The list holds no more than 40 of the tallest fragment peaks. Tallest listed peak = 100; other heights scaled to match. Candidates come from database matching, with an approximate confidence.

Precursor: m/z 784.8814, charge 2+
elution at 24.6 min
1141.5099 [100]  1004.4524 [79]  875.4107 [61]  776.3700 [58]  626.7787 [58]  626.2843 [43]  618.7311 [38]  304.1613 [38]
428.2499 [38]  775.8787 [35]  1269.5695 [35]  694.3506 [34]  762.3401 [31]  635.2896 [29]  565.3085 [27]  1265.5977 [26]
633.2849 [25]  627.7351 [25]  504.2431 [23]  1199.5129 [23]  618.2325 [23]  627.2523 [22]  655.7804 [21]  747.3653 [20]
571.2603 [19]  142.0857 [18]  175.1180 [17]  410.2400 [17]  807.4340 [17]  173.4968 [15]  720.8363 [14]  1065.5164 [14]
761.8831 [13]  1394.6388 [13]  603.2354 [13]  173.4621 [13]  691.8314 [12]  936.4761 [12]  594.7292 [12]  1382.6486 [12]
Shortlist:
1) K[Carboxymethyl]LQHELEEAEER (moderate)
Neutral mass: 1567.748 Da
Peak labels: y_1 (175.1180), y_2 (304.1613), y_4 (504.2431), y_5 (633.2849), y_7 (875.4107), y_8 (1004.4524), y_9 (1141.5099), y_9^2+ (571.2603), y_10 (1269.5695), y_10^2+ (635.2896), y_11 (1382.6486), y_11^2+ (691.8314), b_3 (428.2499), b_4 (565.3085), b_5 (694.3506), b_6 (807.4340), b_7 (936.4761), b_8 (1065.5164), b_10 (1265.5977), b_11 (1394.6388), y_10-H2O^2+ (626.2843), y_10-NH3^2+ (626.7787), b_3-H2O (410.2400), precursor-H2O^2+ (775.8787), precursor-NH3^2+ (776.3700)

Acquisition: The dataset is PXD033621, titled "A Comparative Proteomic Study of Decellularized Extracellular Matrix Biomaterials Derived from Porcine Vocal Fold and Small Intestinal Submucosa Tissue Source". Species sampled: Sus scrofa. Recorded for this sample: material: vocal fold; treatment: decellularized. The digest was prepared with trypsin. The measurements were made on Orbitrap Fusion.